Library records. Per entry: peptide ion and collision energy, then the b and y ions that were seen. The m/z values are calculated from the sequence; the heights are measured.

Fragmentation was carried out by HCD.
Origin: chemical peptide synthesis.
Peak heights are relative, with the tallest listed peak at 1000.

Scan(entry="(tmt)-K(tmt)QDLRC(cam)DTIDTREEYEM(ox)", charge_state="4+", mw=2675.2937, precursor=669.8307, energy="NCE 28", peaks=[(166.053, 400, "y1"), (294.218, 29, "b1²⁺"), (295.096, 57, "y2"), (367.238, 57, "b5³⁺"), (415.760, 857, "b3²⁺"), (458.159, 29, "y3"), (458.924, 1000, "b7³⁺"), (492.606, 57, "b8³⁺"), (530.301, 86, "b9³⁺"), (568.643, 714, "b10³⁺"), (740.388, 86, "b14³⁺"), (794.742, 114, "b15³⁺"), (837.757, 286, "b16³⁺"), (852.461, 57, "b10²⁺"), (923.901, 171, "y14²⁺"), (973.393, 86, "y7"), (1302.552, 57, "y10")])

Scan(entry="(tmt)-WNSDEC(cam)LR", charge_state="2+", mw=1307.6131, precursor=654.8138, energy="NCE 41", peaks=[(175.119, 1000, "y1"), (288.203, 50, "y2"), (416.250, 90, "b1"), (448.234, 110, "y3"), (530.292, 90, "b2"), (577.276, 300, "y4"), (617.324, 60, "b3"), (692.303, 30, "y5"), (732.351, 310, "b4"), (779.335, 50, "y6"), (861.394, 140, "b5"), (893.378, 80, "y7"), (1021.425, 40, "b6")])

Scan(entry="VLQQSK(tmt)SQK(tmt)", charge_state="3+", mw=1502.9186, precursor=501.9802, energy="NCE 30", peaks=[(213.160, 240, "b2"), (341.218, 170, "b3"), (376.276, 550, "y1"), (474.816, 340, "y4²⁺"), (504.334, 140, "y2"), (518.332, 930, "y5²⁺"), (582.361, 970, "y6²⁺"), (591.366, 340, "y3"), (646.390, 1000, "y7²⁺"), (702.932, 140, "y8²⁺")])

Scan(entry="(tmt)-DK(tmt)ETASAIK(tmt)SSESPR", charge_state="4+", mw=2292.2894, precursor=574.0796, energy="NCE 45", peaks=[(175.119, 1000, "y1"), (272.172, 450, "y2"), (345.197, 810, "b1"), (351.731, 150, "b2²⁺"), (359.204, 850, "y3"), (416.252, 440, "b3²⁺"), (466.776, 370, "b4²⁺"), (502.295, 360, "b5²⁺"), (510.288, 130, "y7²⁺"), (544.669, 210, "b9³⁺"), (545.811, 830, "b6²⁺"), (566.830, 150, "y8²⁺"), (573.680, 130, "b10³⁺"), (575.278, 210, "y5"), (581.329, 710, "b7²⁺"), (602.348, 160, "y9²⁺"), (602.691, 120, "b11³⁺"), (637.871, 250, "b8²⁺"), (645.705, 220, "b12³⁺"), (645.864, 180, "y10²⁺"), (650.374, 190, "y14³⁺"), (662.310, 490, "y6"), (674.716, 70, "b13³⁺"), (681.383, 110, "y11²⁺"), (707.067, 190, "b14³⁺"), (731.907, 130, "y12²⁺"), (831.498, 50, "b3"), (1003.582, 80, "b5"), (1019.568, 100, "y7"), (1090.615, 80, "b6"), (1161.652, 90, "b7"), (1274.736, 50, "b8"), (1290.721, 40, "y10"), (1462.806, 40, "y12")])

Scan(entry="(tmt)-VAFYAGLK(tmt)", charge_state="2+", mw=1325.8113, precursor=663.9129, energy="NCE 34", peaks=[(329.239, 1000, "b1"), (376.276, 600, "y1"), (400.276, 750, "b2"), (489.360, 150, "y2"), (546.381, 570, "y3"), (547.344, 590, "b3"), (617.418, 600, "y4"), (710.407, 400, "b4"), (780.482, 450, "y5"), (781.445, 330, "b5"), (838.466, 180, "b6"), (927.550, 330, "y6"), (951.550, 150, "b7"), (998.587, 620, "y7")])

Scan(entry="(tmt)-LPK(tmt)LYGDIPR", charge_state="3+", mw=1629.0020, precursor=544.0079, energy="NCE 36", peaks=[(175.119, 190, "y1"), (272.172, 90, "y2"), (343.254, 260, "b1"), (385.256, 490, "y3"), (399.286, 50, "b3²⁺"), (455.828, 70, "b4²⁺"), (537.360, 40, "b5²⁺"), (557.304, 40, "y5"), (565.871, 20, "b6²⁺"), (595.858, 10, "y8²⁺"), (623.384, 1000, "b7²⁺"), (644.385, 570, "y9²⁺"), (679.926, 120, "b8²⁺"), (720.367, 50, "y6"), (728.452, 50, "b9²⁺"), (833.452, 30, "y7"), (1245.761, 20, "b7")])

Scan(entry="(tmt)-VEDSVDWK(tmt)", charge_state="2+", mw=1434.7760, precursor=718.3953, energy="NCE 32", peaks=[(329.239, 220, "b1"), (376.276, 210, "y1"), (458.281, 150, "b2"), (562.355, 1000, "y2"), (573.308, 530, "b3"), (660.340, 130, "b4"), (677.382, 160, "y3"), (759.409, 110, "b5"), (776.450, 60, "y4"), (863.482, 350, "y5"), (874.436, 900, "b6"), (978.509, 120, "y6"), (1060.515, 70, "b7"), (1107.552, 210, "y7")])

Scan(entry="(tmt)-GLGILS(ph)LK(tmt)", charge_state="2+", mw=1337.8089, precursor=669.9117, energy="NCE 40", peaks=[(287.192, 560, "b1"), (376.276, 1000, "y1"), (400.276, 540, "b2"), (457.297, 810, "b3"), (489.360, 530, "y2"), (570.381, 840, "b4"), (683.465, 340, "b5")])

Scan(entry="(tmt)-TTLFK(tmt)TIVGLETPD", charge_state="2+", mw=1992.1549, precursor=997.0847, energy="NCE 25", peaks=[(231.098, 110, "y2"), (331.218, 10, "b1"), (332.145, 50, "y3"), (545.350, 10, "b3"), (631.293, 20, "y6"), (632.407, 40, "b7²⁺"), (681.942, 130, "b8²⁺"), (710.452, 40, "b9²⁺"), (730.362, 10, "y7"), (766.994, 140, "b10²⁺"), (831.516, 320, "b11²⁺"), (882.040, 1000, "b12²⁺"), (1049.676, 10, "b5"), (1263.808, 20, "b7"), (1362.876, 40, "b8"), (1662.024, 10, "b11")])

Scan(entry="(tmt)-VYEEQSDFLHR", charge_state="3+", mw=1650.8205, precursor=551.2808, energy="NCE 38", peaks=[(156.593, 70, "y2²⁺"), (175.119, 490, "y1"), (213.135, 30, "y3²⁺"), (286.669, 80, "y4²⁺"), (312.178, 430, "y2"), (329.239, 600, "b1"), (344.182, 30, "y5²⁺"), (387.698, 30, "y6²⁺"), (425.262, 350, "y3"), (492.302, 830, "b2"), (572.330, 540, "y4"), (621.345, 1000, "b3"), (687.357, 290, "y5"), (750.387, 480, "b4"), (774.389, 450, "y6"), (878.446, 60, "b5"), (902.448, 70, "y7"), (1031.490, 20, "y8"), (1080.505, 60, "b7"), (1227.573, 10, "b8")])

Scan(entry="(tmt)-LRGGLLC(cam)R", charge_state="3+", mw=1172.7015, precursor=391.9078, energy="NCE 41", peaks=[(175.119, 1000, "y1"), (224.620, 20, "y3²⁺"), (250.181, 160, "b2²⁺"), (278.692, 40, "b3²⁺"), (307.203, 310, "b4²⁺"), (335.150, 650, "y2"), (343.254, 340, "b1"), (363.745, 350, "b5²⁺"), (416.235, 50, "y7²⁺"), (420.287, 70, "b6²⁺"), (448.234, 770, "y3"), (561.318, 160, "y4"), (613.398, 70, "b4"), (618.339, 160, "y5"), (675.361, 500, "y6"), (726.482, 160, "b5")])

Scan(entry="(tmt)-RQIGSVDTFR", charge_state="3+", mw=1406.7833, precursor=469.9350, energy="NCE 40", peaks=[(175.119, 490, "y1"), (193.639, 140, "b1²⁺"), (257.669, 110, "b2²⁺"), (314.211, 30, "b3²⁺"), (322.187, 90, "y2"), (342.721, 60, "b4²⁺"), (386.237, 110, "b5²⁺"), (386.271, 110, "b1"), (423.235, 620, "y3"), (435.772, 90, "b6²⁺"), (493.285, 1000, "b7²⁺"), (514.330, 30, "b2"), (538.262, 360, "y4"), (543.809, 120, "b8²⁺"), (617.343, 40, "b9²⁺"), (637.330, 110, "y5"), (724.362, 120, "y6"), (771.467, 40, "b5"), (781.384, 280, "y7"), (894.468, 70, "y8"), (985.563, 70, "b7"), (1022.527, 40, "y9")])